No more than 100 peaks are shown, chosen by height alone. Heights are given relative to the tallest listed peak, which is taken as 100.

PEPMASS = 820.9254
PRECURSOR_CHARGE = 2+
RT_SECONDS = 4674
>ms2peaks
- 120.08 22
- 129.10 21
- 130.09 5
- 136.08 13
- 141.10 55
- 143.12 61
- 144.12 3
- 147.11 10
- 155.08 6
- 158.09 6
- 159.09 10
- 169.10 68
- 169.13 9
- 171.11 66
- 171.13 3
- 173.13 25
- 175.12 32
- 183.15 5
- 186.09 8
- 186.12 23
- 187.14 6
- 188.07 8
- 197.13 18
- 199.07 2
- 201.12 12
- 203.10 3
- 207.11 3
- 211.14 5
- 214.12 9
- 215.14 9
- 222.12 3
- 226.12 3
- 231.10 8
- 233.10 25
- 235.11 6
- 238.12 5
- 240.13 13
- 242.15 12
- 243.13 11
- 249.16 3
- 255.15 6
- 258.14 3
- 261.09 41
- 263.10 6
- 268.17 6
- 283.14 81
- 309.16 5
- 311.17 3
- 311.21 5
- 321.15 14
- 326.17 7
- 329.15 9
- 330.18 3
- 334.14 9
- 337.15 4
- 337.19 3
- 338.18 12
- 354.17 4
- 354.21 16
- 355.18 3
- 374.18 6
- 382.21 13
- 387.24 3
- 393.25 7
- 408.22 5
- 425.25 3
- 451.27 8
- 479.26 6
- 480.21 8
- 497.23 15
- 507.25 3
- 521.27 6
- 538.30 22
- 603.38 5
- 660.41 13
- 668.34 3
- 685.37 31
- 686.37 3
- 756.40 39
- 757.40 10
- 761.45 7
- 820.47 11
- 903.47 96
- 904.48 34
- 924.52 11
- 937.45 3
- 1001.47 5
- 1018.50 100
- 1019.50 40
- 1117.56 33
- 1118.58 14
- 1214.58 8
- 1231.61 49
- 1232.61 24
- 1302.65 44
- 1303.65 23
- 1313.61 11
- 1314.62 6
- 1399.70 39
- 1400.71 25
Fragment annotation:
- y1, 175.12
- y2, 338.18
- y3, 451.27
- y4, 538.30
- y5, 685.37
- y6, 756.40
- y7, 903.47
- y8, 1018.50
- y9, 1117.56
- y10, 1231.61
- y11, 1302.65
- y12, 1399.70
- b2, 171.11
- b3, 242.15
- y1-NH3, 158.09
- y2-NH3, 321.15
- y4-NH3, 521.27
- y5-NH3, 668.34
- y8-NH3, 1001.47
- y10-NH3, 1214.58
- b6-NH3, 507.25
- a2, 143.12
- internal AP-CO, 141.10
- internal AP, 169.10
- internal SL-CO, 173.13
- internal AN, 186.09
- internal NV-CO, 186.12
- internal SL, 201.12
- internal FS-CO, 207.11
- internal NV, 214.12
- internal FS, 235.11
- internal APA, 240.13
- internal DF, 263.10
- internal PAN, 283.14
- internal NVD, 329.15
- internal DFA, 334.14
- internal APAN, 354.17
- internal PANV, 382.21
- internal PANVD, 497.23
- imm. F, 120.08
- imm. Y, 136.08
- a2 iso1, 144.12
- y5 iso1, 686.37
- y6 iso1, 757.40
- y7 iso1, 904.48
- y8 iso1, 1019.50
- y9 iso1, 1118.58
- y10 iso1, 1232.61
- y11 iso1, 1303.65
- y12 iso1, 1400.71
Proposed sequence: GLAPANVDFAFSLYR (prob. 99%)
Formula: C77H113N19O21 | Precursor mass error: +0.2 ppm | Share of listed intensity explained: 77% | Cleavages seen: 13 of 14 | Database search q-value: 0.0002 | Observed mass: 1639.836 Da | Residues the ladder does not order: G1-L2

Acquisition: Enzyme: trypsin. Measured on Q Exactive.